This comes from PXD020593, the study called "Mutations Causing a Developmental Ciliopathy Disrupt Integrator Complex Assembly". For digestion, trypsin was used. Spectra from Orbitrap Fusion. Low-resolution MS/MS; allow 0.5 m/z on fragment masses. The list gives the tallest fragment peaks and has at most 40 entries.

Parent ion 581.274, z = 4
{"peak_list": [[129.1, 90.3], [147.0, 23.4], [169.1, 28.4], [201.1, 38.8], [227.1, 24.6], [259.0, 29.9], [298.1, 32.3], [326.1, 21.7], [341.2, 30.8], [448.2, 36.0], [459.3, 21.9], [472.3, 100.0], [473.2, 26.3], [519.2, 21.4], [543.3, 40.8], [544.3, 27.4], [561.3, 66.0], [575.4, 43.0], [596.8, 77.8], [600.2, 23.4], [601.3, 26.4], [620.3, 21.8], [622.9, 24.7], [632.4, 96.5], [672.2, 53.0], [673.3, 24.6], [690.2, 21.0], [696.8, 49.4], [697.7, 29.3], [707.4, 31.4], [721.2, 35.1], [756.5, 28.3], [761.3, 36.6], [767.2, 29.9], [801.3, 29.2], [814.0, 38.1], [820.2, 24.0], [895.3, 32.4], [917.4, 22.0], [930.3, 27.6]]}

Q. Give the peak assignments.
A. y1 = 147.0, y4 = 472.3, y5 = 601.3, y6 = 672.2, y7 = 801.3, y8 = 930.3, b8 = 895.3, b8(2+) = 448.2, b10(2+) = 561.3, b11(2+) = 596.8, b12(2+) = 632.4, b13(2+) = 696.8, b14(2+) = 761.3, y1-H2O = 129.1, y2-NH3 = 259.0, b17-NH3(2+) or b17-H2O(2+) = 917.4, y4 iso1 = 473.2, y6 iso1 = 673.3

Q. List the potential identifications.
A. {"KHKGDEEAPEAAEEEAEPVEK": "near certain"}

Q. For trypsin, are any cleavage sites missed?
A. The count is 2, after K1 and K3.

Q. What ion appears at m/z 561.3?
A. m/z 561.3 is b10(2+): the first 10 residues (KHKGDEEAPE), charge 2+.

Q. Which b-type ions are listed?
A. b8, b10, b11, b12, b13 and b14.